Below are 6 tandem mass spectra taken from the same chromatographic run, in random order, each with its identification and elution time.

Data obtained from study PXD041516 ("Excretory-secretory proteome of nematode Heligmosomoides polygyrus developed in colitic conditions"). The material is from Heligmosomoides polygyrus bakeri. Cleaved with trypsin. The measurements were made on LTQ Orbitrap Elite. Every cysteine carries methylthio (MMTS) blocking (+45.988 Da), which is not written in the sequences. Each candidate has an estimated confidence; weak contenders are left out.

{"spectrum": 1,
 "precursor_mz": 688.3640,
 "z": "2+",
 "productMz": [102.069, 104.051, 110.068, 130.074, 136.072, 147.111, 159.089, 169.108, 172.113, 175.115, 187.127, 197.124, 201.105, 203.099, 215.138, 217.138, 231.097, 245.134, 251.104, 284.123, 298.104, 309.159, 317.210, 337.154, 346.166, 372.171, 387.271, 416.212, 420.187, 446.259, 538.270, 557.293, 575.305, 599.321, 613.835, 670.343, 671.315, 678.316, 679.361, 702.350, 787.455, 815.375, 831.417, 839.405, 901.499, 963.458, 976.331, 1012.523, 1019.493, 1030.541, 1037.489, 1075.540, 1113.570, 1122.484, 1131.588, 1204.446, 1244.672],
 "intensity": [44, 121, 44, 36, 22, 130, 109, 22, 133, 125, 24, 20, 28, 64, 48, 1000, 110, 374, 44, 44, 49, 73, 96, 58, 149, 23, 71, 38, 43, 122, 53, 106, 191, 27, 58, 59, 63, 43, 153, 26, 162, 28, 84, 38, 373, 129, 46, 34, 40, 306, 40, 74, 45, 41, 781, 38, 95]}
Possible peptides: {"MLTENVIEEAVK": "90%"}
Labelled peaks:
104.051 → imm M
147.111 → y1
215.138 → internal LT
217.138 → a2
231.097 → internal TE
245.134 → b2
446.259 → y4
557.293 → y5-H2O
575.305 → y5
613.835 → y11-H2O^2+
679.361 → precursor-H2O^2+
787.455 → y7
901.499 → y8
1012.523 → y9-H2O
1030.541 → y9
1113.570 → y10-H2O
1131.588 → y10
1244.672 → y11
Eluted at 100.7 min

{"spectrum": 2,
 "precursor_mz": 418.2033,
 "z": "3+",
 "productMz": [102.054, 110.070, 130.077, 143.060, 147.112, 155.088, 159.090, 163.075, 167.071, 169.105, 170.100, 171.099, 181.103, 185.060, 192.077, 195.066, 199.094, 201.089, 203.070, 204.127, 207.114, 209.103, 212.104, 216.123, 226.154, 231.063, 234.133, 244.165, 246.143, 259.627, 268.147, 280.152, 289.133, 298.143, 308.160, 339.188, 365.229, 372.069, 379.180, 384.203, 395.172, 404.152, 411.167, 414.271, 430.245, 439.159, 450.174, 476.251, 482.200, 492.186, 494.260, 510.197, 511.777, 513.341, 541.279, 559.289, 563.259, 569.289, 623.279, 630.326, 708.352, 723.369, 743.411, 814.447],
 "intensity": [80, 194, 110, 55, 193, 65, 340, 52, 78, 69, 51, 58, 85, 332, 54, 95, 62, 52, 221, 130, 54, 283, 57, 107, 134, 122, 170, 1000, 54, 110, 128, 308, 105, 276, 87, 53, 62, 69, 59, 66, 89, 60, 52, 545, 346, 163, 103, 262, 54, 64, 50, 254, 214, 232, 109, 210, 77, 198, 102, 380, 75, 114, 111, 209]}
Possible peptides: {"DDAHAIAEWPK": "99%"}
Labelled peaks:
102.054 → imm E
110.070 → imm H
147.112 → y1
159.090 → imm W
201.089 → internal AE
203.070 → a2
207.114 → y3-NH3^2+
209.103 → internal AH
226.154 → y2-H2O
231.063 → b2
244.165 → y2
280.152 → y4^2+
430.245 → y3
439.159 → b4
476.251 → y8^2+
482.200 → a5
492.186 → b5-H2O
510.197 → b5
511.777 → y9^2+
541.279 → y4-H2O
559.289 → y4
569.289 → y10^2+
623.279 → b6
630.326 → y5
743.411 → y6
814.447 → y7
Eluted at 71.8 min

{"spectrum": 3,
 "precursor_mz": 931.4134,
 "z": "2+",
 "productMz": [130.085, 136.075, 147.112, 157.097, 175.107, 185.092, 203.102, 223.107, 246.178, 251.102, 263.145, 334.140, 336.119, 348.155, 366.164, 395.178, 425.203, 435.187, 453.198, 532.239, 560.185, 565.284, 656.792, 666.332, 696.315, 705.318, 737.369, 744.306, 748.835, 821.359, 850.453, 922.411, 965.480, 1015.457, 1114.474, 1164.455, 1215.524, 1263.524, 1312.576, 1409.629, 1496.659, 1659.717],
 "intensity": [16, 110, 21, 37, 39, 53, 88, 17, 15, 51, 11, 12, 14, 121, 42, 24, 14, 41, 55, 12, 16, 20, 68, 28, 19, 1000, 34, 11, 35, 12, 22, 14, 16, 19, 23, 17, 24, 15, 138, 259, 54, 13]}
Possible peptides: {"TTYSPPTCDIATGLCVK": "99%"}
Labelled peaks:
130.085 → y1-NH3
136.075 → imm Y
147.112 → y1
175.107 → a2
185.092 → b2-H2O
203.102 → b2
223.107 → internal YS-CO
246.178 → y2
251.102 → internal YS
348.155 → b3-H2O
366.164 → b3
395.178 → y3
425.203 → a4
435.187 → b4-H2O
453.198 → b4
532.239 → b5-H2O
560.185 → internal PPTCD
565.284 → y5
656.792 → y12^2+
666.332 → y6
696.315 → y13-H2O^2+
705.318 → y13^2+
737.369 → y7
748.835 → y14^2+
821.359 → y15-H2O^2+
850.453 → y8
922.411 → precursor-H2O^2+
965.480 → y9
1114.474 → y10
1215.524 → y11
1312.576 → y12
1409.629 → y13
1496.659 → y14
1659.717 → y15
Eluted at 133.3 min

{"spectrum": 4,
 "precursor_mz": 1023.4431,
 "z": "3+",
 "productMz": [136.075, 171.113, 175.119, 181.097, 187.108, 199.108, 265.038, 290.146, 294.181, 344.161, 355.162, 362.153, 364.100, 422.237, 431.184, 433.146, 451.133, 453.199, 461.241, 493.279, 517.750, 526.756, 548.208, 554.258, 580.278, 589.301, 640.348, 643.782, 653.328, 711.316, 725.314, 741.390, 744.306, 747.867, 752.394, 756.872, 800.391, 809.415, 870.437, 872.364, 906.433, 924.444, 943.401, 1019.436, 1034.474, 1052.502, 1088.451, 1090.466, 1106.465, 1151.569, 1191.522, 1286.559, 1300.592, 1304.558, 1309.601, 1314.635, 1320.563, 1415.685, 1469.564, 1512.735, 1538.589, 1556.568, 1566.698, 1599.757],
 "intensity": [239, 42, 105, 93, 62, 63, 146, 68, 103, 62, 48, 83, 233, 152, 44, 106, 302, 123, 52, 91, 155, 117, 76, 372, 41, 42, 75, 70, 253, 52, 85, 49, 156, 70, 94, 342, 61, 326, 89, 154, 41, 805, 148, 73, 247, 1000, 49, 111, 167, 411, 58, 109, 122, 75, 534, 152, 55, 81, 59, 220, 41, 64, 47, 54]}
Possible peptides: {"CDVSPPVQAFTECSPTYVQN[Deamidated]GVVTYDR": "99%"}
Labelled peaks:
136.075 → imm Y
171.113 → internal PT-CO
175.119 → y1
181.097 → internal PT-H2O
187.108 → internal VS
199.108 → internal PT
290.146 → y2
294.181 → internal PPV
364.100 → b3
422.237 → internal PPVQ
451.133 → b4
461.241 → internal PTYV
493.279 → internal PPVQA
517.750 → y9-H2O^2+
526.756 → y9^2+
554.258 → y4
589.301 → internal PTYVQ
640.348 → internal PPVQAF
653.328 → y5
744.306 → b7
747.867 → y13-H2O^2+
752.394 → y6
756.872 → y13^2+
800.391 → y14^2+
809.415 → y7
872.364 → b8
906.433 → y8-H2O
924.444 → y8
943.401 → b9
1052.502 → y9
1090.466 → b10
1151.569 → y10
1191.522 → b11
1300.592 → y23-H2O^2+
1309.601 → y23^2+
1314.635 → y11
1320.563 → b12
1415.685 → y12
1469.564 → b13
1512.735 → y13
1538.589 → b14-H2O
1599.757 → y14
Eluted at 135.9 min

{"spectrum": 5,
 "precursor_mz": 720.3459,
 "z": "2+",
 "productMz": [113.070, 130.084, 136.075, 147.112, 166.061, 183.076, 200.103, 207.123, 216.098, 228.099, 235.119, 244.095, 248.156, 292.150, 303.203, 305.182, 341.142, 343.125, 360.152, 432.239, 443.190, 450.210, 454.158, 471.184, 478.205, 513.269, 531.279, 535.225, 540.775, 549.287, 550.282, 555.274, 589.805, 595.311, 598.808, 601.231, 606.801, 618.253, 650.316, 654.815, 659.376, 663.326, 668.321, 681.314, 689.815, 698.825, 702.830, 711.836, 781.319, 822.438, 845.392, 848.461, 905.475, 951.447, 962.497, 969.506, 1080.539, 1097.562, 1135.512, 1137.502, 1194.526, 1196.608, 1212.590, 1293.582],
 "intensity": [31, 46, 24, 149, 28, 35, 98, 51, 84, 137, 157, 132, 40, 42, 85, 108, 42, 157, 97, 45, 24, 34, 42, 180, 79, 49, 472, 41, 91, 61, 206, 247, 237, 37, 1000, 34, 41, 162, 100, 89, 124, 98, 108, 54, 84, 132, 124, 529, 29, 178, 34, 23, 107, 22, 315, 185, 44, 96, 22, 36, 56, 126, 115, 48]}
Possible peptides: {"NEPHGPNVYEGVK": "99%"}
Labelled peaks:
130.084 → y1-NH3
136.075 → imm Y
147.112 → y1
207.123 → internal PH-CO
216.098 → a2
235.119 → internal PH
244.095 → b2
303.203 → y3
341.142 → b3
432.239 → y4
450.210 → a4
478.205 → b4
535.225 → b5
550.282 → y10^2+
589.805 → y11-H2O^2+
595.311 → y5
598.808 → y11^2+
654.815 → y12-NH3^2+
663.326 → y12^2+
711.836 → precursor-NH3^2+
845.392 → b8
905.475 → y8
962.497 → y9
1137.502 → b10
1194.526 → b11
1196.608 → y11
1293.582 → b12
Eluted at 46.2 min

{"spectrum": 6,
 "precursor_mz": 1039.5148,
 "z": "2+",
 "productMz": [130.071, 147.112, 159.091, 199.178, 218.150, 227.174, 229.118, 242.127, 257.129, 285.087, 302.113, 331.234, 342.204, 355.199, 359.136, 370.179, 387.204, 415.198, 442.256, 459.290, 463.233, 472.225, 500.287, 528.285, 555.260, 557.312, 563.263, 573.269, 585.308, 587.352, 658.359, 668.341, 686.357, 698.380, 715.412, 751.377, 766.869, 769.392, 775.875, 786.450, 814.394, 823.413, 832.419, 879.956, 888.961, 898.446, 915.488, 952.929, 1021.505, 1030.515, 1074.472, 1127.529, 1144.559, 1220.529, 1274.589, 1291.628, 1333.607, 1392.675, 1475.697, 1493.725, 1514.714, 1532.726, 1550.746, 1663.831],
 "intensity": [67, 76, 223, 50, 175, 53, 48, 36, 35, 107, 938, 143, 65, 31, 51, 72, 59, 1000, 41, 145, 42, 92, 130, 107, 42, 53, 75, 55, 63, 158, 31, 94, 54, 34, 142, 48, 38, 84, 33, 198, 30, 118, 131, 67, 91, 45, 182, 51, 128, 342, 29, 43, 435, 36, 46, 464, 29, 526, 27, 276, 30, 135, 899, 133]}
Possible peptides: {"WDLLGTTFNDEAQQQLAK": "98%"}
Labelled peaks:
147.112 → y1
159.091 → imm W
218.150 → y2
227.174 → internal LL
229.118 → internal DL
302.113 → b2
331.234 → y3
342.204 → internal DLL
387.204 → a3
415.198 → b3
459.290 → y4
500.287 → a4
528.285 → b4
557.312 → a5
585.308 → b5
587.352 → y5
658.359 → a6
668.341 → b6-H2O
686.357 → b6
698.380 → y6-NH3
715.412 → y6
766.869 → y14-H2O^2+
769.392 → b7-H2O
775.875 → y14^2+
786.450 → y7
823.413 → y15-H2O^2+
832.419 → y15^2+
879.956 → y16-H2O^2+
888.961 → y16^2+
915.488 → y8
1030.515 → y9
1127.529 → y10-NH3
1144.559 → y10
1291.628 → y11
1392.675 → y12
1493.725 → y13
1532.726 → y14-H2O
1550.746 → y14
1663.831 → y15
Eluted at 128.8 min